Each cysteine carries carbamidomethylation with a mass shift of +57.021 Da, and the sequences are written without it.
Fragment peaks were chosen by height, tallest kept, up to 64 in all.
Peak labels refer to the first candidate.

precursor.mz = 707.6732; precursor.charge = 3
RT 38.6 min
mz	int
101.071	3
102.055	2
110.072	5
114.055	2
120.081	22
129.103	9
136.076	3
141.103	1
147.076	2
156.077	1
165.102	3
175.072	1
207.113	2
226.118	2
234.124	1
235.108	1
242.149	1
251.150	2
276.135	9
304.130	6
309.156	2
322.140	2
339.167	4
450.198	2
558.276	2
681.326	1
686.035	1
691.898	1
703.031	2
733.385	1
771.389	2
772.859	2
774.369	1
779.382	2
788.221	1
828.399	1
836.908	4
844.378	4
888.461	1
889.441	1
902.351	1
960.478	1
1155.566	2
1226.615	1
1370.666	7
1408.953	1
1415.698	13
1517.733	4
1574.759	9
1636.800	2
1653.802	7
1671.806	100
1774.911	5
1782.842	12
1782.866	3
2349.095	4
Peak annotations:
1155.566: y11
1226.615: y12
1370.666: y14
1517.733: y15
1574.759: y16
1671.806: y17
175.072: b2
322.140: b3
450.198: b4
129.103: y1-H2O
1653.802: y17-H2O
1782.842: y18-NH3
304.130: b3-H2O
147.076: a2
207.113: SF-CO internal
226.118: QP internal
235.108: SF internal
276.135: FQ internal
101.071: immonium Q
120.081: immonium F
Peptide candidates: {"SSFQPGFGSAGGSNTFSRTTK": "90%"}
Formula: C91H137N27O32
Calculated monoisotopic mass: 2119.9923 Da
Precursor mass error: +2.6 ppm
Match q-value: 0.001
Order taken from the database: G8-S9, G11-K21

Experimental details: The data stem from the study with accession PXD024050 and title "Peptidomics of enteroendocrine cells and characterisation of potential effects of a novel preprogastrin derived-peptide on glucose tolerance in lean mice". Organism of origin: Mus musculus. No digest: the peptides were measured without adding a protease. The spectra were recorded on Q Exactive.